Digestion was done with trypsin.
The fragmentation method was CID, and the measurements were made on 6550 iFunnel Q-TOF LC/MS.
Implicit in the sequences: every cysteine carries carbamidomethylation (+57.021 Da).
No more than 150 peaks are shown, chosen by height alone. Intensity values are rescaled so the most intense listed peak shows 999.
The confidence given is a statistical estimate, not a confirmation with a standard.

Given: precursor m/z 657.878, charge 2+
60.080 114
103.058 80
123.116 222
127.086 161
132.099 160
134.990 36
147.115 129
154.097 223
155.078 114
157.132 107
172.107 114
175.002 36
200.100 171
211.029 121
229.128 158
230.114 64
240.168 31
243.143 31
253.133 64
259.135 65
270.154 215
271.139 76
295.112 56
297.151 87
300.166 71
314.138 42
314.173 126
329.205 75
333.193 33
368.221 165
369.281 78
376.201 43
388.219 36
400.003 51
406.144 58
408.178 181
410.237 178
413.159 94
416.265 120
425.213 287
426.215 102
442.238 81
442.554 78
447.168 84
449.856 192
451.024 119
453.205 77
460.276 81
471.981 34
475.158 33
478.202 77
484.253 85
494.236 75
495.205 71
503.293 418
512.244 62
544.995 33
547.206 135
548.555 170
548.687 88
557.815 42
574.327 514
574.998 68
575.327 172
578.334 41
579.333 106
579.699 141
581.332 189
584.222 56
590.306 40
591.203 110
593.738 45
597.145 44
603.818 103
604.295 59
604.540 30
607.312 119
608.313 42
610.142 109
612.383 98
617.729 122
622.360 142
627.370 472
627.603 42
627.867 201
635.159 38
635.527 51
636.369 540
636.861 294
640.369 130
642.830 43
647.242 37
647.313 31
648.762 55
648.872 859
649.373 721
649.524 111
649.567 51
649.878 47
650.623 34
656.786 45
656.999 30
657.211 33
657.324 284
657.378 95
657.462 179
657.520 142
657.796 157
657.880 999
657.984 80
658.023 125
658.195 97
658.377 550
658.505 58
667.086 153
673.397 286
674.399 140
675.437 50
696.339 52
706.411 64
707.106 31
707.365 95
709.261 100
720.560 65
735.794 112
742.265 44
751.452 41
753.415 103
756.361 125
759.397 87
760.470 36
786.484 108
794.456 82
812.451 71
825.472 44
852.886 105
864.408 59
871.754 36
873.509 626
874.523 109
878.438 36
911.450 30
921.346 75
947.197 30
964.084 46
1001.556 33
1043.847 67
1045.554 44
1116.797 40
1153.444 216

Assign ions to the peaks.
  416.265 y_4+
  503.293 y_5+ +S
  574.327 y_6+ +A
  673.397 y_7+ +V
  786.484 y_8+ +I
  873.509 y_9+ +S
  200.100 b_2+ +QA
  271.139 b_3+ +A
  442.238 b_4+ +K[+43.0058]
  812.451 b_8+
  229.128 y_2-NH3+
  253.133 b_3-H2O+
  425.213 b_4-NH3+
  512.244 b_5-NH3+
  794.456 b_8-H2O+
  172.107 a_2+
  243.143 a_3+
  648.872 precursor-H2O++
  426.215 b_4-NH3+ isotope
  575.327 y_6+ isotope
  649.373 precursor-H2O++ isotope
  649.878 precursor-H2O++ 2nd isotope
  674.399 y_7+ isotope

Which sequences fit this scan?
QAAK[+43.0058]SIVASGLAR
Confidence in the match: probable

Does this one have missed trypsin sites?
None.

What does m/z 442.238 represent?
m/z 442.238 corresponds to b_4+, i.e. the first 4 residues (QAAK), charge 1+.

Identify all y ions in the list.
y4, y5, y6, y7, y8 and y9.